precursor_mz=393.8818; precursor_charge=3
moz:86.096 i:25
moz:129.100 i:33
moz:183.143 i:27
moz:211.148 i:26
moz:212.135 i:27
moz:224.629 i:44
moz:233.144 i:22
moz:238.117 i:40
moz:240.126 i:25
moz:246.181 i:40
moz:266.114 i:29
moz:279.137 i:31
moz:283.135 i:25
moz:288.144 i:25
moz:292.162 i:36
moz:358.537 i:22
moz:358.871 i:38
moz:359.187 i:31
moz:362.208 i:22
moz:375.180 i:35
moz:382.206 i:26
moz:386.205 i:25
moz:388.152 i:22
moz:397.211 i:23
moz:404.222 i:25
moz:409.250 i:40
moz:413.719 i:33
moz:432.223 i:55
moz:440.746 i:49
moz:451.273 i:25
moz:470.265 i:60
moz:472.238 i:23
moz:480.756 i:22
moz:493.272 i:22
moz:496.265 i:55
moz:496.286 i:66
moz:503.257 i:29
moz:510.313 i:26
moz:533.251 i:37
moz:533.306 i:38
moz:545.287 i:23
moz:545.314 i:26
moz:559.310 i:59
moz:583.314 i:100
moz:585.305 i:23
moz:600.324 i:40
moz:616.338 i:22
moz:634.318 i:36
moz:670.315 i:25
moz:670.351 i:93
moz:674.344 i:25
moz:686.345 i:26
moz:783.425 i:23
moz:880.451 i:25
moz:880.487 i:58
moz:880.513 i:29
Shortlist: {"NGKPISSSYVK": "99%"}
Modified residues: none
Formula: C52H86N14O17
Monoisotopic mass: 1178.6295 Da
Precursor error: -5.0 ppm
Matched intensity: 39%
Cleavages seen: 8 of 10
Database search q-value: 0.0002
Protein match: ATP-dependent 6-phosphofructokinase, liver type (PFKL, P17858)
Location: 270-280
Organism: Homo sapiens
Neutral mass: 1178.624 Da
Order not shown by the fragments: G2-K3, V10-K11
Fragment annotation:
86.10,Imm-L/I
240.13,y4-NH3²⁺
246.18,y2
283.14,b3-NH3
292.16,y5²⁺
386.21,b8²⁺
409.25,y3
432.22,y8-NH3²⁺
440.75,y8²⁺
493.27,b5-NH3
496.29,y4
510.31,b5
533.31,y10²⁺
583.31,y5
670.35,y6
783.43,y7
880.49,y8

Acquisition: The specimen is from Homo sapiens. Conditions of this sample: material: induced pluripotent stem cells; strain: 32R1-P32. Protein digestion was performed with trypsin. Instrument for these spectra: TripleTOF 5600.